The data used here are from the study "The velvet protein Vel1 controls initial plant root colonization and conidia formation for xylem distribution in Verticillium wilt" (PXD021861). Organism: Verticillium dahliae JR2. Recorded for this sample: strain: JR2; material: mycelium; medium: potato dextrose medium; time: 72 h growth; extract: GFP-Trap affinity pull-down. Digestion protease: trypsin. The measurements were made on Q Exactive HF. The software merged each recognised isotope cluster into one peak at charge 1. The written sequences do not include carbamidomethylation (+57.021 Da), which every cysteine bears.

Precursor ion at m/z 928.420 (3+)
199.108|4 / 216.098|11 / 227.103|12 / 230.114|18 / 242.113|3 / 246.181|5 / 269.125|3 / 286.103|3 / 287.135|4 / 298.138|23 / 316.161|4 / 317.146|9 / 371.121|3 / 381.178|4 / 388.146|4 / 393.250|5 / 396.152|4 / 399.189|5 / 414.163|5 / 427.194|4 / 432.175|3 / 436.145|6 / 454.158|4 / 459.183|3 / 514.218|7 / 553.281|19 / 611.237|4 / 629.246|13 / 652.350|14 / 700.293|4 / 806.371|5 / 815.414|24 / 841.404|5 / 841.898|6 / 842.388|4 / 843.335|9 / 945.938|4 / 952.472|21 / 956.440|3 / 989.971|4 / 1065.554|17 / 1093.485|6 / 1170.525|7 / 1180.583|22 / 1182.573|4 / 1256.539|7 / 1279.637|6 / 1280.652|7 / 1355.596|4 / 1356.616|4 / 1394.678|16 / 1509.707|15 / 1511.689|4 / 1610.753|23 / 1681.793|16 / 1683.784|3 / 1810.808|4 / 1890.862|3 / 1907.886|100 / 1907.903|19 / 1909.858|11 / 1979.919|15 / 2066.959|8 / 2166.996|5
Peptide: SAASQGDTSAPEATDDVDLHYVCFVK
Probability correct: 99%
Modified residues: only the fixed ones
Elemental formula: C118H179N31O45S
Calculated mass: 2782.2392 Da
Share of listed intensity explained: 73%
Backbone bonds with an ion: 17 of 25
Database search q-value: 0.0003
Measured neutral mass: 2782.238 Da
Assigned peaks: 199.108 [internal PE-CO]; 216.098 [internal SQ]; 227.103 [internal PE]; 230.114 [b3]; 246.181 [y2]; 269.125 [internal ASQ-H2O]; 287.135 [internal ASQ]; 298.138 [internal APE]; 317.146 [b4]; 388.146 [internal SQGD]; 393.250 [y3]; 399.189 [internal PEAT]; 427.194 [b5-H2O]; 514.218 [internal PEATD]; 553.281 [y4]; 629.246 [internal PEATDD]; 652.350 [y5]; 700.293 [b8-H2O]; 815.414 [y6]; 841.404 [y14^2]; 841.898 [y14^2 13C]; 945.938 [y16-NH3^2]; 952.472 [y7]; 989.971 [y17^2]; 1065.554 [y8]; 1180.583 [y9]; 1256.539 [b14-H2O]; 1394.678 [y11]; 1509.707 [y12]; 1610.753 [y13]; 1681.793 [y14]; 1890.862 [y16-NH3]; 1907.886 [y16]; 2166.996 [y19]